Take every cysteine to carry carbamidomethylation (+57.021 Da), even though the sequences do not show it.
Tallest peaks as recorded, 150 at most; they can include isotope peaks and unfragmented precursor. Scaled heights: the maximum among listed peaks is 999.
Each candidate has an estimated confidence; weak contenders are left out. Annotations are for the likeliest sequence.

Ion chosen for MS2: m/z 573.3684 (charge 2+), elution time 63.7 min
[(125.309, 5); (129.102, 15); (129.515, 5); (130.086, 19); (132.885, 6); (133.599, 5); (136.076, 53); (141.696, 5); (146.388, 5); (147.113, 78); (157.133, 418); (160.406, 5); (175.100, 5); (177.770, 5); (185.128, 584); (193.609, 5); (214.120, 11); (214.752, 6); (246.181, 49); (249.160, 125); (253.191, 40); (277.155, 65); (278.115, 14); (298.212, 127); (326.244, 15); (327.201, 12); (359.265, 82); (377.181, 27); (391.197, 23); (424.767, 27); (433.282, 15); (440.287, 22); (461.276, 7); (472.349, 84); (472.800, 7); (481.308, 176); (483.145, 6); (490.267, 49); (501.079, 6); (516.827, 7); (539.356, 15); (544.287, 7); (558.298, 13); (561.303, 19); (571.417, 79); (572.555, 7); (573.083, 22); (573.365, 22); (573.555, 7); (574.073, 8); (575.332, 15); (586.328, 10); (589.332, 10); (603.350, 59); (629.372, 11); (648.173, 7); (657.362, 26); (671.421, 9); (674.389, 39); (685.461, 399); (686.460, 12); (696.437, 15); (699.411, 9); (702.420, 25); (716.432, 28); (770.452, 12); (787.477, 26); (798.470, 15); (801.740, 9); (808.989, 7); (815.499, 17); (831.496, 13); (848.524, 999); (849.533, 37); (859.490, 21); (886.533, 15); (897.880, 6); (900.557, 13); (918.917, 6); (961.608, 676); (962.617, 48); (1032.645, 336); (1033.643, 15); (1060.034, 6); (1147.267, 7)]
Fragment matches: y1-H2O = 129.102; y1-NH3 = 130.086; Y immonium = 136.076; y1 = 147.113; a2 = 157.133; b2 = 185.128; int(NV) = 214.120; y2 = 246.181; int(IY-CO) = 249.160; int(IY) = 277.155; int(YN) = 278.115; b3 = 298.212; int(VLL) = 326.244; int(NVL) = 327.201; y3 = 359.265; int(YNV) = 377.181; int(IYN) = 391.197; y7++ = 424.767; a4 = 433.282; int(NVLL) = 440.287; b4 = 461.276; y4 = 472.349; y8++ = 481.308; int(IYNV) = 490.267; y9++ = 516.827; y5 = 571.417; precursor++ = 573.365; b6-NH3 = 657.362; b6 = 674.389; y6 = 685.461; y6 iso1 = 686.460; b7-NH3 = 770.452; b7 = 787.477; y7-NH3 = 831.496; y7 = 848.524; y7 iso1 = 849.533; b8 = 900.557; y8 = 961.608; y8 iso1 = 962.617; y9 = 1032.645; y9 iso1 = 1033.643
Shortlist:
  LAIYNVLLVK (firm)
PTMs: none
Chemical formula: C56H96N12O13
Share of listed intensity explained: 90%
Bond coverage: 9 of 9
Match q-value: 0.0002
Source protein: Pre-mRNA-splicing factor cwf3 (cwf3, Q9P7R9)
Location: 625-634
Species: Schizosaccharomyces pombe
Precursor neutral mass: 1144.722 Da

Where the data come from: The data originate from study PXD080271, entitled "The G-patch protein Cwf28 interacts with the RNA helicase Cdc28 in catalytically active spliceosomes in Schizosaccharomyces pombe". Sample organism: Schizosaccharomyces pombe. Experimental condition: strain: h- cwf28-TAP::KanMX4; genotype: Cwf28 C-terminally TAP-tagged; material: tandem affinity purification eluate from cells; treatment: bait: Cwf28-TAP; medium: YE + 5S, 32 °C; extract: tandem affinity purification, tryptic digest. Digestion: trypsin. MS/MS on LTQ Orbitrap Elite, fragmentation by HCD.